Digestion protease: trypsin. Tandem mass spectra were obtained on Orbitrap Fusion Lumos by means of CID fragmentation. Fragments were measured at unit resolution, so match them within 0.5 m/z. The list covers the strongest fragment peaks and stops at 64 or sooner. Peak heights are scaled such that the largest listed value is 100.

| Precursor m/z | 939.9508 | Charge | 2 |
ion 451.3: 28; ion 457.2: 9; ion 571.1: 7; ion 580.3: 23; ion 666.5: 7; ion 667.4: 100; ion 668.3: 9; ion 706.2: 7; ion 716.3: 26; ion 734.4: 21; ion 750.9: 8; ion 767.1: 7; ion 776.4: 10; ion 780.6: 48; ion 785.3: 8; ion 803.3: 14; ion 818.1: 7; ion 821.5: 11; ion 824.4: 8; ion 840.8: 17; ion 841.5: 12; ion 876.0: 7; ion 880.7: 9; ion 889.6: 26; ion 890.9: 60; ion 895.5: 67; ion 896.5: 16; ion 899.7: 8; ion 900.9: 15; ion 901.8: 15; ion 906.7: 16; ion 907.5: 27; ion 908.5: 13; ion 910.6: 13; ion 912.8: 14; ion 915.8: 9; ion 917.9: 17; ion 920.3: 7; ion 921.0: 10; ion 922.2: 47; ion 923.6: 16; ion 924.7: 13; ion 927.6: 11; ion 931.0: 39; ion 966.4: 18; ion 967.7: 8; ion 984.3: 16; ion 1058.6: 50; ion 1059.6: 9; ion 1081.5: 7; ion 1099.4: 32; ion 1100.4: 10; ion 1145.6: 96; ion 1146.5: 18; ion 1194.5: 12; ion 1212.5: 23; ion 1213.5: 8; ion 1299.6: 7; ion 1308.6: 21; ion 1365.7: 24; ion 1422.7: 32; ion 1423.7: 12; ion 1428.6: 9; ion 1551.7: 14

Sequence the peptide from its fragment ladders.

Precursor (2+) at m/z 939.9508: neutral mass 1877.887 Da.

Take water plus a proton (19.018) as the start and read the y series from the C-terminus:
y1 451.3: +432.3 = K(+304.21)
y2 580.3: +129.0 = E
y3 667.4: +87.1 = S
y4 780.6: +113.2 = L/I
y5 895.5: +114.9 = D
y6 1058.6: +163.1 = Y
y7 1145.6: +87.0 = S
y8 1308.6: +163.0 = Y
y9 1365.7: +57.1 = G
y10 1422.7: +57.0 = G
y11 1551.7: +129.0 = E
Final y -> MH+: 327.2 = an unread stretch

b ladder (N-terminus first), start = proton (1.007):
b? 457.2: +456.2 = an unread stretch
b? 571.1: +113.9 = tentatively N, or G + G
b? 734.4: +163.3 = Y
b? 984.3: +249.9 = a gap (could be C(+45.99) + T, or H + L/I, or S + Y, in either order)
b? 1099.4: +115.1 = D
b? 1212.5: +113.1 = L/I
b? 1299.6: +87.1 = S
b? 1428.6: +129.0 = E
Last b ion to MH+ minus water: 432.3 = K(+304.21)

Partial sequence: <327.2>EGGYSYDLSEK(tmtpro). Leu and Ile weigh the same, so both are written L.

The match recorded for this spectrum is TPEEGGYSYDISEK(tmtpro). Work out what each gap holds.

The gap of 327.2 is TPE, calculated 327.143.
Total: 1877.886 Da calculated, 1877.887 Da from the precursor.

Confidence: secure, 99%
Peaks accounted for: y1 = 451.3, y2 = 580.3, y3 = 667.4, y4 = 780.6, y5 = 895.5, y6 = 1058.6, y7 = 1145.6, y8 = 1308.6, y9 = 1365.7, y10 = 1422.7, y11 = 1551.7, y11 2+ = 776.4, y12 2+ = 840.8, y13 2+ = 889.6, b4 = 457.2, b6 = 571.1, b7 = 734.4, b9 = 984.3, b10 = 1099.4, b11 = 1212.5, b12 = 1299.6, b13 = 1428.6, b7-H2O = 716.3, b8-H2O = 803.3, b9-H2O = 966.4, b10-H2O = 1081.5, b11-H2O = 1194.5, a7 = 706.2, p-H2O 2+ = 931.0, y3 13C = 668.3, y5 13C = 896.5, y6 13C = 1059.6, b10 13C = 1100.4, y7 13C = 1146.5, b11 13C = 1213.5, y10 13C = 1423.7